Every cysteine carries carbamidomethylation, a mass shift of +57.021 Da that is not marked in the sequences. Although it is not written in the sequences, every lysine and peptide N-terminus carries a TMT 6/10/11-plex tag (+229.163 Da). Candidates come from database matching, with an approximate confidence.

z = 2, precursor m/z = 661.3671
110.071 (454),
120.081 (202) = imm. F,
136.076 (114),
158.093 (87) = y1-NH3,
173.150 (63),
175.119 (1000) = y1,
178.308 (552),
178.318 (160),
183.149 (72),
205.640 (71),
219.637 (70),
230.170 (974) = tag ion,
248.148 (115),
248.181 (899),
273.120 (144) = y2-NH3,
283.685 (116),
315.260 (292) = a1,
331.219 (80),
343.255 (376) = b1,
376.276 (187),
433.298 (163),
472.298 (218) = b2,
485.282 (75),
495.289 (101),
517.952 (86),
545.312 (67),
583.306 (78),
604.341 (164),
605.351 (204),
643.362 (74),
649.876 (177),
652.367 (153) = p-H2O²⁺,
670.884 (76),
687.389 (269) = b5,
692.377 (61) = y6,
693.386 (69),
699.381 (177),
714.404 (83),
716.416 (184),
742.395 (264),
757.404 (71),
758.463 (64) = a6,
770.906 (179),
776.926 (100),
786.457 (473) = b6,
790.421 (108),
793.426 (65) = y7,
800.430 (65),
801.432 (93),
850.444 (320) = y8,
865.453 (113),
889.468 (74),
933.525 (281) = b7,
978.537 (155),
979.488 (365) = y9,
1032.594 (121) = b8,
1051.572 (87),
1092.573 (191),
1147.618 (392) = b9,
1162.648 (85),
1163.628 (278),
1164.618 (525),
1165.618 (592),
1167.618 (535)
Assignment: IEGTGVFVDR, probability 0.90
Modifications: only the fixed ones
Calculated mass: 1320.7241 Da
Error: -3.3 ppm
Bond coverage: 9 of 9
Precursor neutral mass: 1320.720 Da
Cleavage: one end was not made by the enzyme
Order taken from the database: none

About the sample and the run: Source organism: Arabidopsis thaliana. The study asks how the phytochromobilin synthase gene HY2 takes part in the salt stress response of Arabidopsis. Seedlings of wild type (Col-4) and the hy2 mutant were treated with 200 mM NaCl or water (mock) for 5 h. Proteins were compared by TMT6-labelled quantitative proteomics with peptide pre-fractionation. Experimental condition: strain: Col-4; material: seedlings; genotype: wild type; medium: half-strength Murashige and Skoog, 1% sucrose, agar; fraction: 5. The protease here was trypsin. Fragmentation: HCD; instrument: Orbitrap Fusion Lumos.